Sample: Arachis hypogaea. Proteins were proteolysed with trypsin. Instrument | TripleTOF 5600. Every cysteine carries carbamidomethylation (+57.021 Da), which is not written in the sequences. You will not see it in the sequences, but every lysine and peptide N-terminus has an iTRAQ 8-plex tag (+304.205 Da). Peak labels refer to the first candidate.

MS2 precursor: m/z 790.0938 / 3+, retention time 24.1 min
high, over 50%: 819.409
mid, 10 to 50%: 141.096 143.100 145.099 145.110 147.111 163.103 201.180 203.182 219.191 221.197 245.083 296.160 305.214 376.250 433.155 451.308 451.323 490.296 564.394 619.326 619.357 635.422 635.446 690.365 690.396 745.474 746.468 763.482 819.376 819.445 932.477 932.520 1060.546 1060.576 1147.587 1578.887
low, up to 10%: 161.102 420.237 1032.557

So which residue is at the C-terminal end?
Lysine (K)

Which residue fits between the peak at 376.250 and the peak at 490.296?
Gap of 114.046 observed, consistent with residue mass 114.043 for asparagine (N).

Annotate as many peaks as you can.
451.323,y1
564.394,y2
635.446,y3
376.250,b1
490.296,b2
619.326,b3
690.365,b4
819.409,b5
1060.546,b7
1147.587,b8
746.468,y4-NH3
1032.557,a7
433.155,internal STED
305.214,cleaved tag

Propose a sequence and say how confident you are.
ANEAEIQSTEDIQALK, very high, 99%

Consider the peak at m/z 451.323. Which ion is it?
You are looking at y1 at m/z 451.323, which corresponds to the last residue (K), charge 1+.

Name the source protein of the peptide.
acylaminoacyl-peptidase (Ahy_B02g060597, A0A445AJ02), residues 294 to 309.